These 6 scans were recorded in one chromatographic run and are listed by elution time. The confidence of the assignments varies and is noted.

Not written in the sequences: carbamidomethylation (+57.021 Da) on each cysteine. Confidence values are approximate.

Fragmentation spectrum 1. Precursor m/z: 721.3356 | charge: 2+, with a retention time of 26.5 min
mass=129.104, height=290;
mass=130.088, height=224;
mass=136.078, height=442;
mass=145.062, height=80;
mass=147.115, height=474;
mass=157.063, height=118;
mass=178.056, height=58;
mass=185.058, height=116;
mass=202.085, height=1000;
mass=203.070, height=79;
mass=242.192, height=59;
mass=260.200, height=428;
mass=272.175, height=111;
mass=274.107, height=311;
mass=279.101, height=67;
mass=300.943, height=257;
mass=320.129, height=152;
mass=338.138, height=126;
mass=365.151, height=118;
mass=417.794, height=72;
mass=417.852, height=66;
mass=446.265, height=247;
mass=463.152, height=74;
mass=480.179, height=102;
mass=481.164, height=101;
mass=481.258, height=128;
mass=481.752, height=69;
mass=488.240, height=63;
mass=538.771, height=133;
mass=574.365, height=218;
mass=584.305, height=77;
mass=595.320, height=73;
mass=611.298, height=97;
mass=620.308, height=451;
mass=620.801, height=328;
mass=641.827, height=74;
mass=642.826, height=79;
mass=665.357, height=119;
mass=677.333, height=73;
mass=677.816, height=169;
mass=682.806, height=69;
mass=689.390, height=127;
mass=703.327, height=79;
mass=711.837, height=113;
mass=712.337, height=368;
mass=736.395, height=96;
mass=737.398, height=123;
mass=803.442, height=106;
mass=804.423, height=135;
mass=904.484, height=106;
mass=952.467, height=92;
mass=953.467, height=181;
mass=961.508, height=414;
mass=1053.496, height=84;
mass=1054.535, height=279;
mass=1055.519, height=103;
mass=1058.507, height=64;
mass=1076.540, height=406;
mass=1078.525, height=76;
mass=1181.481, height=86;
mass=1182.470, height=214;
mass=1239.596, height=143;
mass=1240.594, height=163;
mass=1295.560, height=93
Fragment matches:
147.115  y1
260.200  y2
446.265  y4
574.365  y5
689.390  y6
803.442  y7
904.484  y8
961.508  y9
481.258  y9++
1076.540  y10
538.771  y10++
1239.596  y11
620.308  y11++
677.816  y12++
203.070  b2
481.164  b4
1182.470  b11
1295.560  b12
129.104  y1-H2O
130.088  y1-NH3
242.192  y2-H2O
611.298  y11-H2O++
185.058  b2-H2O
463.152  b4-H2O
338.138  a3
712.337  precursor-H2O++
274.107  int. DGT
279.101  int. N[Deamidated]Y
136.078  immonium Y
1240.594  y11 13C
Possible peptides:
1. SN[Deamidated]YDGTNDKGEIK	fairly high
Formula: C59H92N16O26 | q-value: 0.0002 | Neutral mass: 1440.657 Da

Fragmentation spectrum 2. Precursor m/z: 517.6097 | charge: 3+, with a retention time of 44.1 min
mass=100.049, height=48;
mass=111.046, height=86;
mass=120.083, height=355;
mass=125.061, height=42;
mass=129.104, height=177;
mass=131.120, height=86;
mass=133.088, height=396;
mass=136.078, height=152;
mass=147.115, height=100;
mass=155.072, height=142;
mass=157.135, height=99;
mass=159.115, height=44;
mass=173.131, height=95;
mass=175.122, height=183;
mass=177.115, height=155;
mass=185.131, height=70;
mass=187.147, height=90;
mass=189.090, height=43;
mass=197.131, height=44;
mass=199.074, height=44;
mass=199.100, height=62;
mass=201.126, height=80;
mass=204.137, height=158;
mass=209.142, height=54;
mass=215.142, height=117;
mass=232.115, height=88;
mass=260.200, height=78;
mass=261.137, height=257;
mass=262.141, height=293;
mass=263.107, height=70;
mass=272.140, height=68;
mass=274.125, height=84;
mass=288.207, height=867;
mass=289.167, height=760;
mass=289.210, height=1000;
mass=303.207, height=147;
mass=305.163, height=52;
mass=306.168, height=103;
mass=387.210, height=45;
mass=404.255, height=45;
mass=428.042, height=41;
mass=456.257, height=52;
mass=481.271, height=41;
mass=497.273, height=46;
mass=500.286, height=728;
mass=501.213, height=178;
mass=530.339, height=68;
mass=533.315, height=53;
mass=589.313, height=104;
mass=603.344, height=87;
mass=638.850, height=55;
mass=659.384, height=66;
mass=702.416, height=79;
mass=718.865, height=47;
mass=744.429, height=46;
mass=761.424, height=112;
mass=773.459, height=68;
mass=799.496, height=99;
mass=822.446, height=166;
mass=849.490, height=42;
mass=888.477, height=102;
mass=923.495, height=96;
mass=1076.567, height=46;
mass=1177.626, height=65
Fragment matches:
175.122  y1
533.315  y4
761.424  y6
481.271  y8++
1076.567  y9
1177.626  y10
589.313  y10++
638.850  y11++
718.865  y12++
274.125  b2
Possible peptides:
1. ICVTDSIDLTEKR at M+1	fairly high
Formula: C64H112N18O24S | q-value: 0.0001 | Neutral mass: 1549.807 Da (M+1 peak)

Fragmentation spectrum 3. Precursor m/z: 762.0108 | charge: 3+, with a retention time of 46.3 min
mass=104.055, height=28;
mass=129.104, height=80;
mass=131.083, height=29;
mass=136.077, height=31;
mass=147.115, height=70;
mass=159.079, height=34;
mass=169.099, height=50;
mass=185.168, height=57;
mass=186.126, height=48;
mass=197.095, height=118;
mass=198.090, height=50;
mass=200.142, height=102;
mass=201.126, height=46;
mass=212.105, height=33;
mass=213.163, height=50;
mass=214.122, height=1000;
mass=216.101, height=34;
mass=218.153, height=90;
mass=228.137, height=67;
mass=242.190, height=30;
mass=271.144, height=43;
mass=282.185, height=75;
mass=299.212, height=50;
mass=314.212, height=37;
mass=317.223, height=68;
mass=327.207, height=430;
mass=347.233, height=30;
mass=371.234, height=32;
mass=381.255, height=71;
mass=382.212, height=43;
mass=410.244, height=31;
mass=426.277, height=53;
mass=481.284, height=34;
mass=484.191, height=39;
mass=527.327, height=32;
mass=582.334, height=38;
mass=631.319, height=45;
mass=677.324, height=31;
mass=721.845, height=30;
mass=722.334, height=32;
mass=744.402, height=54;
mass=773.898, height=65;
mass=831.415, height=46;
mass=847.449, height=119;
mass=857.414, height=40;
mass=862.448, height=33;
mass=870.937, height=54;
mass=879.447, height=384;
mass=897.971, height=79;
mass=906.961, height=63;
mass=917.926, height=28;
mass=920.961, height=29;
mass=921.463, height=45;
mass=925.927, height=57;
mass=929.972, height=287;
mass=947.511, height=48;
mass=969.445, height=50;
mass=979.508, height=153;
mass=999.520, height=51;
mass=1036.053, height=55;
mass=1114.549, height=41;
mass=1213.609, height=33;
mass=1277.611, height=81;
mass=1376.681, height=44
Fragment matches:
147.115  y1
317.223  y3
857.414  y7
1213.609  y10
722.334  y12++
925.927  y15++
969.445  y16++
159.079  b2
216.101  b3
129.104  y1-H2O
299.212  y3-H2O
198.090  b3-H2O
131.083  a2
104.055  immonium M
136.077  immonium Y
Possible peptides:
1. ASGMSPYM[Oxidation]N[Deamidated]DKEVFDDYAVK	medium
Neutral mass: 2283.011 Da

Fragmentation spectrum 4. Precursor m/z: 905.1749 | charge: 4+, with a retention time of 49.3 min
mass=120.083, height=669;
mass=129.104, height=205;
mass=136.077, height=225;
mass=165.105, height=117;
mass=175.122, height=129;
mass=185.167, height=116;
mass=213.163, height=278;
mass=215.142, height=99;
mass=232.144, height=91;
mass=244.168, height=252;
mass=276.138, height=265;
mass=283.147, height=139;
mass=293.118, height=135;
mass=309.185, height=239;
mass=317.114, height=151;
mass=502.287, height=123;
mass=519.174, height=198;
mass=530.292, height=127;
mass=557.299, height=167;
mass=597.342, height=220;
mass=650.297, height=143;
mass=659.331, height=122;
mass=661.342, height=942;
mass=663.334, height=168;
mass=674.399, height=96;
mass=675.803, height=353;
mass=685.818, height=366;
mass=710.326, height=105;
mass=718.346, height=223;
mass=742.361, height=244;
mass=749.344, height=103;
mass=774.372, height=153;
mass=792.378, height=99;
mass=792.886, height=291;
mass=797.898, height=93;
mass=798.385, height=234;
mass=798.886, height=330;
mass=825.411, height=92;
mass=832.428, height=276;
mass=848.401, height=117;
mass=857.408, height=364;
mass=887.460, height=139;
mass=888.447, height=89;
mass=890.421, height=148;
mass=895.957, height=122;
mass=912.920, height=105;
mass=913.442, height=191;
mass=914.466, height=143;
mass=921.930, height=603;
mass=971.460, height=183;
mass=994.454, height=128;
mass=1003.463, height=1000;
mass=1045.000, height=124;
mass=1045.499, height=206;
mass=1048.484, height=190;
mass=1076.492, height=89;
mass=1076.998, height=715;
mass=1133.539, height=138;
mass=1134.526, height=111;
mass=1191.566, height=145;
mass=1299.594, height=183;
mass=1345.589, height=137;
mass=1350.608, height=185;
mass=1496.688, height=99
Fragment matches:
175.122  y1
661.342  y5
890.421  y7
1048.484  y9
1299.594  y12
650.297  y12++
685.818  y13++
742.361  y14++
792.886  y15++
857.408  y16++
921.930  y17++
1003.463  y18++
1076.998  y19++
1133.539  y20++
276.138  b2
832.428  b7
1350.608  b12
675.803  b12++
597.342  y5-CH4SO
825.411  y16-CH4SO++
848.401  y16-H2O++
912.920  y17-H2O++
971.460  y18-CH4SO++
994.454  y18-H2O++
1045.000  y19-CH4SO++
215.142  int. TL
293.118  int. YE
317.114  int. DSN
120.083  immonium F
136.077  immonium Y
1045.499  y19-CH4SO++ 13C
Possible peptides:
1. FQKEEGISDSNDLFYEETLAGGHGTNDPEM[Oxidation]LR at M+2	fairly high
Formula: C154H231N41O58S | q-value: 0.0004 | Neutral mass: 3616.670 Da (M+2 peak)

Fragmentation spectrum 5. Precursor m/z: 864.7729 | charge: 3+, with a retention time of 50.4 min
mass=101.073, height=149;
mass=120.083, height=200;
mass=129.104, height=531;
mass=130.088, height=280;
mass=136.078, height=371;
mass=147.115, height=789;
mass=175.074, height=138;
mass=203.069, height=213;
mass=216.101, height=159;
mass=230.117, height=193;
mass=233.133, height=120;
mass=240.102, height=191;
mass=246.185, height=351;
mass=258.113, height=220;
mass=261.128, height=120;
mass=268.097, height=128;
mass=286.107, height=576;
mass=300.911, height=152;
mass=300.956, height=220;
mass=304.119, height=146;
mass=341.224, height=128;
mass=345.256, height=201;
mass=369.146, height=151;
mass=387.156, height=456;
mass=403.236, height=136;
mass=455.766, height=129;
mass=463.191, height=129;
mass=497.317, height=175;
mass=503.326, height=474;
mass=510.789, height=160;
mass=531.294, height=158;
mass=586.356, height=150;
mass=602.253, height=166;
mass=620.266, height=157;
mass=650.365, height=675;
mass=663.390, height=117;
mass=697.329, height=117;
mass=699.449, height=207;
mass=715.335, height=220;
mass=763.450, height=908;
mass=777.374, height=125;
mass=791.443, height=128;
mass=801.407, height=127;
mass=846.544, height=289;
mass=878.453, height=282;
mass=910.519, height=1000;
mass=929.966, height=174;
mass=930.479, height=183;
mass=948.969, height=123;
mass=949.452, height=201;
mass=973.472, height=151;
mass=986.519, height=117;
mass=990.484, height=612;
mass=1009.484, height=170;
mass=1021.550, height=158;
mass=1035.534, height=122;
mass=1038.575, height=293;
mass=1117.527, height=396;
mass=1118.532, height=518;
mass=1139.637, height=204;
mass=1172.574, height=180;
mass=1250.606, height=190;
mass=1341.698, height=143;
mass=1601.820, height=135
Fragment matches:
147.115  y1
246.185  y2
345.256  y3
503.326  y5
650.365  y6
763.450  y7
910.519  y8
455.766  y8++
1038.575  y9
1139.637  y10
1341.698  y12
1601.820  y14
801.407  y14++
929.966  y16++
986.519  y17++
203.069  b2
304.119  b3
620.266  b6
990.484  b9
1250.606  b11
777.374  b14++
129.104  y1-H2O
130.088  y1-NH3
699.449  y7-CH4SO
1021.550  y9-NH3
510.789  y9-H2O++
286.107  b3-H2O
387.156  b4-H2O
602.253  b6-H2O
715.335  b7-H2O
973.472  b9-NH3
175.074  a2
216.101  int. TN
230.117  int. TQ
233.133  int. PY-CO
261.128  int. PY
463.191  int. PYSD
101.073  immonium Q
120.083  immonium F
136.078  immonium Y
Possible peptides:
1. DSTTNTIKEPYSDTQFLM[Oxidation]GTVVK at M+1	high
Formula: C112H179N27O41S | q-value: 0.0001 | Neutral mass: 2591.297 Da (M+1 peak)

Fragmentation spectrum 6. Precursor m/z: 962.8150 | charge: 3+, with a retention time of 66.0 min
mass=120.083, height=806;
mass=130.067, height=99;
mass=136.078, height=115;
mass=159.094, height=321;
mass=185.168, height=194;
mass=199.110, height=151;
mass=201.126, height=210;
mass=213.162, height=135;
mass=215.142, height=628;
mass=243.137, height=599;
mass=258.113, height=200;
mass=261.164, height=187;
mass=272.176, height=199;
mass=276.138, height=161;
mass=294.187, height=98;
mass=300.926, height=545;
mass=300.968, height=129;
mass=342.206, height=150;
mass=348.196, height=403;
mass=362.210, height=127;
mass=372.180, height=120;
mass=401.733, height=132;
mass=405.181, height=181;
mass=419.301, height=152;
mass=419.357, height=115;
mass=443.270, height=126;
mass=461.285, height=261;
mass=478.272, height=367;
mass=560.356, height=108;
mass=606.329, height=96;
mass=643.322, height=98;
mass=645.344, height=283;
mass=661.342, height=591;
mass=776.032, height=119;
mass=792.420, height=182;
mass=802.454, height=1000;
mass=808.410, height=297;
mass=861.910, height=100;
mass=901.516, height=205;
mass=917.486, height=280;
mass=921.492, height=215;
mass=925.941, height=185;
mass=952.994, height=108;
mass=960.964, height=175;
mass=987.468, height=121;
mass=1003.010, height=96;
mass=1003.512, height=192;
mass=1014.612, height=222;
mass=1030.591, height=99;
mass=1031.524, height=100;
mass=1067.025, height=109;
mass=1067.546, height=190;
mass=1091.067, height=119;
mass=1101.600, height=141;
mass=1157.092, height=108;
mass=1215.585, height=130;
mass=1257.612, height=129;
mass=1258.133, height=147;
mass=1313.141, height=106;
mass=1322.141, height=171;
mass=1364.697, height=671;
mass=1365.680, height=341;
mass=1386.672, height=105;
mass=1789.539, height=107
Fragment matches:
362.210  y4
661.342  y6
808.410  y7
921.492  y8
1157.092  y19++
1258.133  y21++
243.137  b2
372.180  b3
643.322  y6-H2O
645.344  y11-H2O++
215.142  a2
120.083  immonium F
136.078  immonium Y
159.094  immonium W
Possible peptides:
1. IEESDM[Oxidation]YLRPDLTSWLIFPW[Oxidation]GTGK	very low
2. IEESDMYLRPDLTSW[Oxidation]LIFPW[Oxidation]GTGK	very low
Neutral mass: 2885.423 Da

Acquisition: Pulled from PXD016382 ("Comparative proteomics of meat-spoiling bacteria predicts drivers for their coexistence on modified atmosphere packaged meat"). Recorded for this sample: material: bacterial cells; medium: meat simulation medium; time: exponential growth phase. For digestion, trypsin was used. Spectra from Q Exactive HF-X, fragmentation method HCD.